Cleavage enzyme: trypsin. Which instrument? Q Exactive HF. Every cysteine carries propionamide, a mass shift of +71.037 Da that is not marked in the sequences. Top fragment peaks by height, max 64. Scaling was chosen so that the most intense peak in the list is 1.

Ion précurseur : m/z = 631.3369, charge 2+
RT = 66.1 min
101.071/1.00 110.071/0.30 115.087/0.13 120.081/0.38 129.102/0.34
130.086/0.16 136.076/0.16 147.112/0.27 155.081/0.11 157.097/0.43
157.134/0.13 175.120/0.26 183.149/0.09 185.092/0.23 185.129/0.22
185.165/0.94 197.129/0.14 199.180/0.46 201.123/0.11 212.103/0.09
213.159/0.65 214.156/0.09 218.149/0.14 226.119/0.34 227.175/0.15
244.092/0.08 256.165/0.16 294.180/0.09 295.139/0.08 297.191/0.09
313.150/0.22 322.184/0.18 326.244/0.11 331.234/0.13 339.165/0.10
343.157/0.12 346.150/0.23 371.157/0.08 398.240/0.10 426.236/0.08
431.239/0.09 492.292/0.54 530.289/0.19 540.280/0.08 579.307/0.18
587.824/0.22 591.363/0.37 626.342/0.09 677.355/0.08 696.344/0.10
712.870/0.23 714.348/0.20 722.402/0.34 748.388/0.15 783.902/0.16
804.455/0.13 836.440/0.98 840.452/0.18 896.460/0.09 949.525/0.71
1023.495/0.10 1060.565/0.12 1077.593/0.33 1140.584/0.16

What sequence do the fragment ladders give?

The neutral mass is 1260.659 Da for the 2+ precursor at m/z 631.3369.

y ladder, read from the C-terminal end, beginning with water plus a proton (19.018):
y1 175.120: +156.102 = R
y2 322.184: +147.064 = F
y4 492.292: +170.108 = tentatively A + V, or G + L/I, order unknown
y5 591.363: +99.071 = V
y6 722.402: +131.039 = M
y7 836.440: +114.038 = N
y8 949.525: +113.085 = L/I
y9 1077.593: +128.068 = Q
End of the y ladder to MH+: 184.07 = tentatively P + S, order unknown

b series, reading in from the N-terminus, initial value a proton (1.007):
b2 185.092: +184.085 = tentatively P + S, order unknown
b3 313.150: +128.058 = Q
b4 426.236: +113.086 = L/I
b5 540.280: +114.044 = N

That gives {184.085}QLNMV{170.108}FR; these steps do not settle the rest. L = Leu or Ile.

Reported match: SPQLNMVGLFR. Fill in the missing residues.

Gap 184.085 -> SP (184.085)
Gap 170.108 -> GL (170.106)
Whole peptide: calculated 1260.665 Da, measured 1260.659.

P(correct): 0.99
Assignments: 101.071 Imm-Q | 120.081 Imm-F | 157.097 a2 | 175.120 y1 | 185.092 b2 | 295.139 b3-H2O | 313.150 b3 | 322.184 y2 | 398.240 a4 | 426.236 b4 | 492.292 y4 | 540.280 b5 | 579.307 y10-NH3^2+ | 587.824 y10^2+ | 591.363 y5 | 722.402 y6 | 836.440 y7 | 949.525 y8 | 1060.565 y9-NH3 | 1077.593 y9